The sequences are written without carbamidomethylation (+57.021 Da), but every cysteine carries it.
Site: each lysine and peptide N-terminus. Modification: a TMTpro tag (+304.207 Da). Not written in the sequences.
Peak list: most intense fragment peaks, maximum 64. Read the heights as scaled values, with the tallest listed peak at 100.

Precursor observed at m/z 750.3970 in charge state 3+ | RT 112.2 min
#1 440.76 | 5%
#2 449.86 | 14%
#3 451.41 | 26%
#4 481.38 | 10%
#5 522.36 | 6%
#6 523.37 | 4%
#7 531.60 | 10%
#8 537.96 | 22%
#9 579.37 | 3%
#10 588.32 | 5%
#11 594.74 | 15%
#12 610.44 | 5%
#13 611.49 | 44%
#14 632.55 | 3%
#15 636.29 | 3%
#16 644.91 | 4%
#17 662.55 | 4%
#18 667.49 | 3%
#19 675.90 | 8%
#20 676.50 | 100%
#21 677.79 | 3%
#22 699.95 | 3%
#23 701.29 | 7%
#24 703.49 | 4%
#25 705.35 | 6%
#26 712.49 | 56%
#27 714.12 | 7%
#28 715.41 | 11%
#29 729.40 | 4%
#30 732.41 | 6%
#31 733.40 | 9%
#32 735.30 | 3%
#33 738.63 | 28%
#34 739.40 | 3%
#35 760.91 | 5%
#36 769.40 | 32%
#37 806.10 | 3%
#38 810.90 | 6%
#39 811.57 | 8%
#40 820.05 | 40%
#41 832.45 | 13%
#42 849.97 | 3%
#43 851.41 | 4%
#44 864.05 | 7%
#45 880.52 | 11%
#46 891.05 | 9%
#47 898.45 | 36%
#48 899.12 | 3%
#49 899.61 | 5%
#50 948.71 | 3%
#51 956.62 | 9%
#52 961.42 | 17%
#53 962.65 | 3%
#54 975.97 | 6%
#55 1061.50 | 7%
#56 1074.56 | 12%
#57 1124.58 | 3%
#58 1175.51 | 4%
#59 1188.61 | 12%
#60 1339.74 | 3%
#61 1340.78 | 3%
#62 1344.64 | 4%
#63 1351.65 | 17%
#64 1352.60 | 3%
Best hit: LVDAEELNYWTCK
Confidence in the match: 99%
Chemical formula: C89[13C]14H159N19[15N]4O30S; Precursor mass error: -0.1 ppm; Backbone bonds with an ion: 9 of 12; Organism: Mus musculus; Neutral mass: 2248.169 Da
Peak labels:
mz,ion
451.41,y1
611.49,y2
712.49,y3
898.45,y4
449.86,y4²⁺
1061.50,y5
531.60,y5²⁺
1175.51,y6
588.32,y6²⁺
644.91,y7²⁺
703.49,b4
832.45,b5
961.42,b6
481.38,b6²⁺
1074.56,b7
537.96,b7²⁺
1188.61,b8
594.74,b8²⁺
1351.65,b9
676.50,b9²⁺
769.40,b10²⁺
820.05,b11²⁺
880.52,y4-H2O
810.90,b11-H2O²⁺
891.05,b12-H2O²⁺
1352.60,b9+i

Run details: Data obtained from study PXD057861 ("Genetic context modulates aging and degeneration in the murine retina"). Organism of origin: Mus musculus. Proteomics part of a multi-omics study of retinal aging across nine genetically diverse mouse strains (C57BL/6J, 129S1/SvImJ, NZO/HlLtJ, WSB/EiJ, CAST/EiJ, PWK/PhJ, NOD/ShiLtJ, A/J, BALB/cJ) at 4, 12 and 18+ months in both sexes. Retinal samples were randomized into TMTpro 16-plex multiplexes with a pooled carrier channel, so each run mixes strains and ages. Sample conditions: material: retina; mixed conditions: nine mouse strains at 4, 12 and 18 months, both sexes, plus pooled carrier channel. Enzyme: trypsin. Run on Orbitrap Eclipse, fragmented with CID. MS2 resolution: low (0.5 m/z tolerance).